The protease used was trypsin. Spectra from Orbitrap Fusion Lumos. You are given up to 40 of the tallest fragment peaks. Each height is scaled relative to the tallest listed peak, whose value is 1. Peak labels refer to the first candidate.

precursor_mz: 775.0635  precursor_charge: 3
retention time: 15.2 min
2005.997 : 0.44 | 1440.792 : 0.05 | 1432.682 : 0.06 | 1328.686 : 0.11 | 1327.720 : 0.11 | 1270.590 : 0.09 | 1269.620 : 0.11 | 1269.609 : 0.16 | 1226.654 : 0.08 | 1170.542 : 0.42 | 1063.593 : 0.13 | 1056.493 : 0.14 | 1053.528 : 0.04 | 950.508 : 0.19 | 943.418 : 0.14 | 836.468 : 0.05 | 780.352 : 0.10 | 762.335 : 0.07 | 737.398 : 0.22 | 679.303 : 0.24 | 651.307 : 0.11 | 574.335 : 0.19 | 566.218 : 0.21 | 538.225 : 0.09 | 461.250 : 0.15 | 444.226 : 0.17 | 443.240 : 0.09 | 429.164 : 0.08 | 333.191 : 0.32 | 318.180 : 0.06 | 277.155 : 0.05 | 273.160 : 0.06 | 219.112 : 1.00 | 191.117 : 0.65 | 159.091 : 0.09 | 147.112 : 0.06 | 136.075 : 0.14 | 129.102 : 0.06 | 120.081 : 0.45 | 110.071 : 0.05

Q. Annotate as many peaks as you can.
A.
y1 +K: 147.112
y2 +W: 333.191
y3 +Q: 461.250
y4 +L: 574.335
y5 +Y: 737.398
y6 +V: 836.468
y7 +N: 950.508
y8 +L: 1063.593
y9 +Y: 1226.654
y11 +LT: 1440.792
y16: 2005.997
b2 +FA: 219.112
b3 +V: 318.180
y1-H2O: 129.102
y3-H2O: 443.240
y3-NH3: 444.226
a2: 191.117
int YL: 277.155
int PESD: 429.164
int PESDH: 566.218
int PESDHL: 679.303
imm(H): 110.071
imm(F): 120.081
imm(Y): 136.075
imm(W): 159.091

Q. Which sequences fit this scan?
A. FAVPESDHLTYLNVYLQWK [0.99]

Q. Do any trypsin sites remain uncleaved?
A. None present.

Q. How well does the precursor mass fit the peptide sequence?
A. Calculation gives m/z 775.0634, hence an error of +0.1 ppm.

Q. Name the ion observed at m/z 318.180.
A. The m/z 318.180 peak is b3, meaning the first 3 residues (FAV), charge 1+.

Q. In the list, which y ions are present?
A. y1, y2, y3, y4, y5, y6, y7, y8, y9, y11 and y16.